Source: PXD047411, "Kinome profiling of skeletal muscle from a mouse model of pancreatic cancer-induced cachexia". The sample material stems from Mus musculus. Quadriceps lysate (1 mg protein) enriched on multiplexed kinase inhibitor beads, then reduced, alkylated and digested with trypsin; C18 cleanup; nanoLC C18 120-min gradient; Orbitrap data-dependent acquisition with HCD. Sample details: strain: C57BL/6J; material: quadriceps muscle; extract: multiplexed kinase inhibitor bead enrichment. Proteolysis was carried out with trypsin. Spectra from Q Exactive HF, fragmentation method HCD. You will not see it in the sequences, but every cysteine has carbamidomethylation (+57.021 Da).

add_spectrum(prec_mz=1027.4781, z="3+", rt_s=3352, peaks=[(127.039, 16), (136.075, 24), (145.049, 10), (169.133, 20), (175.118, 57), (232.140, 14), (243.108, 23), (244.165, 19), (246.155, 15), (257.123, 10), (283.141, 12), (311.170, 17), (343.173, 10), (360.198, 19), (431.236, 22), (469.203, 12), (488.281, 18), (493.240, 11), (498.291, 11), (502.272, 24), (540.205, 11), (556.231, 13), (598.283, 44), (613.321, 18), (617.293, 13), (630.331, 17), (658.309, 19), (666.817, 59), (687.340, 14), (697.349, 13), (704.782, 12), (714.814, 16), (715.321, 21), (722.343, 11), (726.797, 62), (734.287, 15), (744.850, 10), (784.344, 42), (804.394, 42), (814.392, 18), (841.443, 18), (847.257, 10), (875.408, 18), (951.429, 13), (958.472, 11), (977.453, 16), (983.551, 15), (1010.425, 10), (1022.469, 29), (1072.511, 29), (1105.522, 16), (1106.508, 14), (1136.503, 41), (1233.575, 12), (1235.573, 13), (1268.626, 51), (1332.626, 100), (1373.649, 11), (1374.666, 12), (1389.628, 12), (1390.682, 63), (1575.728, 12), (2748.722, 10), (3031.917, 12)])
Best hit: IPSTVDSNYQQSSVNQPVNAM(+15.99)SSQAANAR, probability 99%
Formula: C125H202N40O49S; Explained intensity: 55%; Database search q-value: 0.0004; Source protein: Myotilin (Myot, Q9JIF9); Order taken from the database: I1-V5, S7-N8, S12-Q16
Labelled peaks: Imm-Y 136.08, y1 175.12, int. NQ 243.11, y2 246.16, int. QQ 257.12, int. PVN 311.17, y3-NH3 343.17, y3 360.20, y4 431.24, b5 498.29, y5 502.27, b6 613.32, y6 630.33, y13-NH3++ 658.31, y13++ 666.82, y14-NH3++ 722.34, y8 804.39, b8 814.39, y9 951.43, y10-CH4SO 958.47, b9 977.45, y10 1022.47, y11-CH4SO 1072.51, b10 1105.52, y11 1136.50, b11 1233.58, y12 1235.57, y13-CH4SO 1268.63, y13 1332.63, b13-H2O 1389.63